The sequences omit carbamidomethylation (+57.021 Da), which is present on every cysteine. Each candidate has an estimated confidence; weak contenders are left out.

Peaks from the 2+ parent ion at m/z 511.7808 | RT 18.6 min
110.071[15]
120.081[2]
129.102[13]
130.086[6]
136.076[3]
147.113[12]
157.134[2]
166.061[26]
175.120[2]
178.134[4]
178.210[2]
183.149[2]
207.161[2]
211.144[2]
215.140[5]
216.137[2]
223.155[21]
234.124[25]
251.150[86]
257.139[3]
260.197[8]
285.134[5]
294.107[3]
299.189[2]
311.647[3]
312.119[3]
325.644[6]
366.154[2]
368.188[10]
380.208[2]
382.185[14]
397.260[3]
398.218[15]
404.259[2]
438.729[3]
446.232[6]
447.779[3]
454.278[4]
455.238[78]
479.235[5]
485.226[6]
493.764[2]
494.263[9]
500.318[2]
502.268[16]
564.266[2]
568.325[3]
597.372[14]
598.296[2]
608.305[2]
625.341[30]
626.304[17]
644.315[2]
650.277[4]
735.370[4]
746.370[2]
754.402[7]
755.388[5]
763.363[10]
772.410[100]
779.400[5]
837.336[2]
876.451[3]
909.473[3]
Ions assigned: 147.113 (y1), 260.197 (y2), 397.260 (y3), 454.278 (y4), 568.325 (y5), 625.341 (y6), 772.410 (y7), 909.473 (y8), 251.150 (b2), 398.218 (b3), 455.238 (b4), 626.304 (b6), 763.363 (b7), 382.185 (b7++), 876.451 (b8), 438.729 (b8++), 129.102 (y1-H2O), 130.086 (y1-NH3), 755.388 (y7-NH3), 380.208 (b3-H2O), 223.155 (a2), 735.370 (a7), 257.139 (internal HF-CO), 285.134 (internal HF), 366.154 (internal GNGH), 110.071 (immonium H), 120.081 (immonium F)
Possible sequences:
1. LHFGNGHLK (very strong)
Mods: none
Calculated mass: 1021.5457 Da
Precursor mass error: +1.3 ppm
Backbone bonds with an ion: 8 of 8
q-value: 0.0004
Neutral mass: 1021.547 Da
Order taken from the database: none

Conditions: Run on Orbitrap Fusion ETD, fragmented with HCD. These are synthetic peptides, not a digest.